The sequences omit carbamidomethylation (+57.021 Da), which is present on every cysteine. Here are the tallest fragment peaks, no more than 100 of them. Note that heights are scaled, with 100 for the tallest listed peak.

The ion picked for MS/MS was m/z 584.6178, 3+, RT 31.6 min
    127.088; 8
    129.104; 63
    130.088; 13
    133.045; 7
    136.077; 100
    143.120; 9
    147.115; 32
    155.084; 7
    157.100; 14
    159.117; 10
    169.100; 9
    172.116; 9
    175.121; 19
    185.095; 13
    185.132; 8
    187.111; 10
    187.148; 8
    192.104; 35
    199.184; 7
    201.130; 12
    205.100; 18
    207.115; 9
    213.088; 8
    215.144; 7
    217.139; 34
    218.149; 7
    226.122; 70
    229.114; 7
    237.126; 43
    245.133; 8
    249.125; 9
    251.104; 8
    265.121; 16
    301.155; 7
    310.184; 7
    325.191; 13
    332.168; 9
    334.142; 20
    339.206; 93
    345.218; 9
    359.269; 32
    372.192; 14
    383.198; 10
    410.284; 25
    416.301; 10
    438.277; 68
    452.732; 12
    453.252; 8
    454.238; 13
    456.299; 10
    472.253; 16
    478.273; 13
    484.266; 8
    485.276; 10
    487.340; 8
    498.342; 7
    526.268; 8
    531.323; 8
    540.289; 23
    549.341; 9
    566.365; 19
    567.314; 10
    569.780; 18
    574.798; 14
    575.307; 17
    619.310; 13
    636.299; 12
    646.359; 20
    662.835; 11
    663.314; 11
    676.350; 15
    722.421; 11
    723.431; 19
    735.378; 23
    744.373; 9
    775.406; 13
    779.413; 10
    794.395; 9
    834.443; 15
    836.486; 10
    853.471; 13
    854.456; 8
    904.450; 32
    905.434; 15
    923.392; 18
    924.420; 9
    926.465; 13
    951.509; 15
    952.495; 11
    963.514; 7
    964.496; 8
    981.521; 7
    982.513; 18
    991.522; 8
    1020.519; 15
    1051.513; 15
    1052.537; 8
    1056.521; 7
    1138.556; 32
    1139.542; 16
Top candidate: YTYSVSFEEDDKIR
Conf.: firm, 99%
Modifications: none
Molecular formula: C78H114N18O28
Monoisotopic mass: 1750.8050 Da
Precursor error: +15.2 ppm
Matched intensity: 23%
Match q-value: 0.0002
Protein's organism: Homo sapiens
Observed mass: 1750.832 Da
Cleavage: one end was not made by the enzyme
Peaks accounted for:
m/z 175.121: y1
m/z 416.301: y3
m/z 531.323: y4
m/z 646.359: y5
m/z 775.406: y6
m/z 904.450: y7
m/z 452.732: y7^2+
m/z 1051.513: y8
m/z 526.268: y8^2+
m/z 1138.556: y9
m/z 569.780: y9^2+
m/z 619.310: y10^2+
m/z 662.835: y11^2+
m/z 744.373: y12^2+
m/z 265.121: b2
m/z 237.126: a2
m/z 136.077: imm. Y

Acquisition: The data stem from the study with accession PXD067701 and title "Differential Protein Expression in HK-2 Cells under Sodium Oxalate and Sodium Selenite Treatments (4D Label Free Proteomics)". Sample organism: Homo sapiens. The sample: strain: HK-2; material: cells. Protease: trypsin. Instrument: Q Exactive, HCD.